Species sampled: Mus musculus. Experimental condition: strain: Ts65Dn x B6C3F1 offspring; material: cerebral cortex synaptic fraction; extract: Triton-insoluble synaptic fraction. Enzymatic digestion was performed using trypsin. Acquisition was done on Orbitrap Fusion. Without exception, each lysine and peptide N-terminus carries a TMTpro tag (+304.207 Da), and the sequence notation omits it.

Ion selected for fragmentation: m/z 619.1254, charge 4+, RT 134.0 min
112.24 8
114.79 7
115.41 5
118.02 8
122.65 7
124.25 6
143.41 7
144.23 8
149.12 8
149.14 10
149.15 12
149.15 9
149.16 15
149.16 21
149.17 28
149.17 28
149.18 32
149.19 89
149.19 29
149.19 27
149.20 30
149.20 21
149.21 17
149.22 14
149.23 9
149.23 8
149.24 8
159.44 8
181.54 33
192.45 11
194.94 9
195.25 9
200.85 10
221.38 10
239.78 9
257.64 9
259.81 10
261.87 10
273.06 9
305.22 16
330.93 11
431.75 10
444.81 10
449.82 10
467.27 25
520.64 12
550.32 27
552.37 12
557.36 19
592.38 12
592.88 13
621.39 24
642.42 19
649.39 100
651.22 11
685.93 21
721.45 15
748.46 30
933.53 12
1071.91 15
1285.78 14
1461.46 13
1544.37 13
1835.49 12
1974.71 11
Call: TSGVVQGVASVAEKTK [almost certain]
Mods: only the fixed ones
Theoretical neutral mass: 2472.4733 Da
Precursor error: -0.3 ppm
Intensity explained: 28%
Cleavages seen: 10 of 15
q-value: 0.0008
Protein: Beta-synuclein (Sncb, Q91ZZ3)
Taxon: Mus musculus
Fragment matches: whole tag = 305.22, b3 = 550.32, y2 = 552.37, y4 2+ = 557.36, y5 2+ = 592.88, a4 = 621.39, y6 2+ = 642.42, b4 = 649.39, y7 2+ = 685.93, y8 2+ = 721.45, b5 = 748.46, b7 = 933.53